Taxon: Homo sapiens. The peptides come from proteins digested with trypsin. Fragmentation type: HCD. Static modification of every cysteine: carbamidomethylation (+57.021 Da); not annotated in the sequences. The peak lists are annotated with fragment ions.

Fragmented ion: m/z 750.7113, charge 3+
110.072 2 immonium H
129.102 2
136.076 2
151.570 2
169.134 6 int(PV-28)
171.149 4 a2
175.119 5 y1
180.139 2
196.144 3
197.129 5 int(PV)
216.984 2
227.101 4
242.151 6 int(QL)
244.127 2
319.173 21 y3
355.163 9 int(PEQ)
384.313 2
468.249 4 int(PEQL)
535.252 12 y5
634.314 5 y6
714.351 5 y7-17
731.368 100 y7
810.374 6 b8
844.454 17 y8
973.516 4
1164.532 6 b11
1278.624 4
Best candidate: VVNTDHGSPEQLQIPVTDSGR as its M+1 isotope
Match probability: 0.90
PTMs: none
Chemical formula: C94H153N29O35
Protein match: Splicing regulator SDE2 (SDE2, Q6IQ49)
Protein's organism: Homo sapiens
Residues the ladder does not order: V1-S8, P9-Q11, L12-Q13, T17-D18, S19-G20